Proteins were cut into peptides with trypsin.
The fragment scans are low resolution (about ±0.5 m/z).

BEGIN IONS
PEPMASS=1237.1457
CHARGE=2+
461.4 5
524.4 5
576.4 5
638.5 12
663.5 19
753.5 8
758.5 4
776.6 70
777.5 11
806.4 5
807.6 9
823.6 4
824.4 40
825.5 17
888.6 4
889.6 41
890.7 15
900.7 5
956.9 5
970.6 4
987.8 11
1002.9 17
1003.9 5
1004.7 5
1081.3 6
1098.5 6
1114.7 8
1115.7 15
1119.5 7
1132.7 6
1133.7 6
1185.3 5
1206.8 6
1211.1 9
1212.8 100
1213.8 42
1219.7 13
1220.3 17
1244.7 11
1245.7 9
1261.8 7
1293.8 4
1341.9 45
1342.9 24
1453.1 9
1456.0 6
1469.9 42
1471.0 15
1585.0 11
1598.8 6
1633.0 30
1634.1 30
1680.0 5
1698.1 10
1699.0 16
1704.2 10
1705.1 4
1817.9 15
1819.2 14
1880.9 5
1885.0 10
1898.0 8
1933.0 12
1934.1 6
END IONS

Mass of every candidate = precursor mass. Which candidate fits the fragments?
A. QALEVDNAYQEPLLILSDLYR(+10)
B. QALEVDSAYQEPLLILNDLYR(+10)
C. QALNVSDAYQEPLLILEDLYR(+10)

A, i.e. QALEVDNAYQEPLLILSDLYR(+10). Ion matches (b and y): 21 for A, 6 for B and 5 for C.

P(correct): 99%
Fragment matches:
y3	461.4
b5-17	524.4
y4	576.4
b6-18	638.5
y5	663.5
b7-17	753.5
y6-18	758.5
y6	776.6
y6 M+1	777.5
b8-18	823.6
b8-17	824.4
b8-17 M+1	825.5
y7	889.6
y7 M+1	890.7
y15-18^2	900.7
b9-17	987.8
y8	1002.9
y8 M+1	1003.9
b9	1004.7
y18^2	1081.3
b10-18	1114.7
y9	1115.7
b10	1132.7
y10	1212.8
y10 M+1	1213.8
b11-17	1244.7
b11-17 M+1	1245.7
b11	1261.8
y11	1341.9
y11 M+1	1342.9
y12	1469.9
y12 M+1	1471.0
b14	1585.0
y13	1633.0
y13 M+1	1634.1
b15-18	1680.0
b15	1698.1
y14	1704.2
y14 M+1	1705.1
y15	1817.9
b17-17	1880.9
b17	1898.0
y16	1933.0
y16 M+1	1934.1